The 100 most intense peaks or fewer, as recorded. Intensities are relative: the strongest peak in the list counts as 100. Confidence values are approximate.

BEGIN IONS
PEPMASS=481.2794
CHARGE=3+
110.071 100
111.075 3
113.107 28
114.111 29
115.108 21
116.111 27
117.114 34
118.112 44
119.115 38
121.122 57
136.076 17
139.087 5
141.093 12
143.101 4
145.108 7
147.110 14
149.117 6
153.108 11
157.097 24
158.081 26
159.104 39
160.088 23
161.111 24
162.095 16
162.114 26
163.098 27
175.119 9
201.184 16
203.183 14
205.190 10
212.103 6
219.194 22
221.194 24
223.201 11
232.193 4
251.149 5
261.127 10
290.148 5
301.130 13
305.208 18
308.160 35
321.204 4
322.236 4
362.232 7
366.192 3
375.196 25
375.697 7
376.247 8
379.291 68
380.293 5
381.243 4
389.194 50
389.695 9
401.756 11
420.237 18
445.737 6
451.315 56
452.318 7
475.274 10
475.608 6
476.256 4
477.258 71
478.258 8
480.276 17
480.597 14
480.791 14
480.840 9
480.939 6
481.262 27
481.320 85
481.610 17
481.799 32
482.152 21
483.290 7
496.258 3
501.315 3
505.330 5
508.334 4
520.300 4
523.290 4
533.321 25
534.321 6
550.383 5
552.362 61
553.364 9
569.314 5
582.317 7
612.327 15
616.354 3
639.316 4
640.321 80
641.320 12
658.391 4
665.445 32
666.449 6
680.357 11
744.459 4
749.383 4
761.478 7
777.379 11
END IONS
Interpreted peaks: 110.071 is H immonium; 111.075 is H immonium isotope; 113.107 is reporter ion; 114.111 is reporter ion; 115.108 is reporter ion; 116.111 is reporter ion; 117.114 is reporter ion; 118.112 is reporter ion; 119.115 is reporter ion; 121.122 is reporter ion; 136.076 is Y immonium; 251.149 is internal HL; 301.130 is internal YH; 362.232 is b1; 389.194 is b4++; 389.695 is b4++ isotope; 401.756 is y4++; 445.737 is b5++; 451.315 is y1; 452.318 is y1 isotope; 475.274 is prec-H2O+++; 475.608 is prec-H2O+++ isotope; 477.258 is b2; 478.258 is b2 isotope; 483.290 is y5++; 496.258 is b6++; 552.362 is y2; 553.364 is y2 isotope; 612.327 is a3; 640.321 is b3; 641.320 is b3 isotope; 665.445 is y3; 666.449 is y3 isotope; 749.383 is a4; 777.379 is b4
Top hit: [iTRAQ8plex]-GDYHLTK[iTRAQ8plex]
How sure: 99%
Elemental formula: C51[13C]14H104N16[15N]2O18
Calculated monoisotopic mass: 1440.8186 Da
Error: -1.6 ppm
Protein match: NADH dehydrogenase [ubiquinone] flavoprotein 1, mitochondrial (PHATR_43944, B5Y4V1)
Residues: 64-70
Taxon: Phaeodactylum tricornutum
Order not fixed by the main ion series: none

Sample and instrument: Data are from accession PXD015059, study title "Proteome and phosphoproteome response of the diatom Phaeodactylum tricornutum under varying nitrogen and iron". The sample material stems from Phaeodactylum tricornutum. Recorded for this sample: material: cells. Proteins were digested with trypsin. Instrument = LTQ Orbitrap Velos.